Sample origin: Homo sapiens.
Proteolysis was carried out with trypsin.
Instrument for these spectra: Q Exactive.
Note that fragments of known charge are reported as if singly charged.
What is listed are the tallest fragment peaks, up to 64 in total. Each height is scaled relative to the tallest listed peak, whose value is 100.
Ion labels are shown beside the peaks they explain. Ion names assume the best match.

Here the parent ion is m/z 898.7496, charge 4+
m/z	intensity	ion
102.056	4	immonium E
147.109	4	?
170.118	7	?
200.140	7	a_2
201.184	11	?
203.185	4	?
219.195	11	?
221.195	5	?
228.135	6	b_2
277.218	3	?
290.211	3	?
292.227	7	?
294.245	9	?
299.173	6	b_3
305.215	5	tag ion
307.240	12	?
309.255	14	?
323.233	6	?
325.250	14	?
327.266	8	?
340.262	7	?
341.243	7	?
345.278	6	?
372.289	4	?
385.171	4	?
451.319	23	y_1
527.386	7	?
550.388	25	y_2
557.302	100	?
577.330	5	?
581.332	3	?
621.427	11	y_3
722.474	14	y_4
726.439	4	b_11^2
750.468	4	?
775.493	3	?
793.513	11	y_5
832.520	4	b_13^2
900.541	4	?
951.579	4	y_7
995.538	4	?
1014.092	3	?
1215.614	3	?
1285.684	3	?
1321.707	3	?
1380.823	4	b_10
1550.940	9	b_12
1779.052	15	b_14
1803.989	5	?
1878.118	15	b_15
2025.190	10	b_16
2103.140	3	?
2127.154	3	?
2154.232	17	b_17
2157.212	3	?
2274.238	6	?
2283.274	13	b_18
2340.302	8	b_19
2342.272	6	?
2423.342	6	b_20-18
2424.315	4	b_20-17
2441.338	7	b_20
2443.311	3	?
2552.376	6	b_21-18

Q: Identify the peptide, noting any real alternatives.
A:
- NLAVSQVVHK(itraq8)AVLDVFEEGTEASAATAVK(itraq8), probability 0.99